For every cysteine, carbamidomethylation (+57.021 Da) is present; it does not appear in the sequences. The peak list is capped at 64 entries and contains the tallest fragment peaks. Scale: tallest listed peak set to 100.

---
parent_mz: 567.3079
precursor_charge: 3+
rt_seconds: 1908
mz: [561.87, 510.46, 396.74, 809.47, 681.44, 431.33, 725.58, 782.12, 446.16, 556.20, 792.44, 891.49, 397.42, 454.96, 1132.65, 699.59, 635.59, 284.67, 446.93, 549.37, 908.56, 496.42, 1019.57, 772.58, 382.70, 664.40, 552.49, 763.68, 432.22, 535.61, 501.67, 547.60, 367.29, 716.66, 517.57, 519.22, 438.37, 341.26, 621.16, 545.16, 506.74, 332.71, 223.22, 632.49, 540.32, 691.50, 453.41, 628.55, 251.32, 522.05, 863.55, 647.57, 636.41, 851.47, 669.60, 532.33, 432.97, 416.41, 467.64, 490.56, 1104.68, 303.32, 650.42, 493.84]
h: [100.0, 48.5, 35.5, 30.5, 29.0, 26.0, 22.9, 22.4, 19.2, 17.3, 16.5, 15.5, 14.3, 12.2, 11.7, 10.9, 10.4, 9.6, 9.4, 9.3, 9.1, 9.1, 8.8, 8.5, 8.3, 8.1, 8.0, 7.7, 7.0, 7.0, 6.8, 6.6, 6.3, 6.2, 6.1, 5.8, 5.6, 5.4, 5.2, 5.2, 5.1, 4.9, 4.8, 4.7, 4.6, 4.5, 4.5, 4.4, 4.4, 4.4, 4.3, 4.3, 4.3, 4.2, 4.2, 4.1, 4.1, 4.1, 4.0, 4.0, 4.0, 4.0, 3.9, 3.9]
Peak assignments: {"y(2)": 303.32, "y(3)": 431.33, "y(4)++": 284.67, "y(5)": 681.44, "y(5)++": 341.26, "y(6)": 809.47, "y(7)": 908.56, "y(7)++": 454.96, "y(10)++": 647.57, "y(11)++": 725.58, "y(12)++": 782.12, "b(2)": 251.32, "b(5)": 664.40, "b(6)": 792.44, "b(6)++": 396.74, "b(7)": 891.49, "b(8)": 1019.57, "b(8)++": 510.46, "b(9)": 1132.65, "b(10)++": 635.59, "b(11)++": 699.59, "b(12)++": 763.68, "a(2)": 223.22, "y(3) isotope": 432.22}
Ranking:
1. HIRQEQVQLHQQR	99%
Modified residues: none
Monoisotopic mass: 1698.9026 Da
Share of listed intensity explained: 51%
Backbone bonds with an ion: 11 of 12
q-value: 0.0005
Protein: Dystrophin (DMD, A0A6J0TE40)
Location: 282-294

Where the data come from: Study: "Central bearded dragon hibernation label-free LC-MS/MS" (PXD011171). The sample derives from Pogona vitticeps. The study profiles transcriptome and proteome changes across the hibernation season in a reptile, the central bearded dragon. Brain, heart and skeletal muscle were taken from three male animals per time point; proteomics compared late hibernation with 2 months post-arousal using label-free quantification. Peptides were produced with trypsin as the protease. Instrument = Orbitrap Fusion Lumos. Low-resolution MS/MS; allow 0.5 m/z on fragment masses.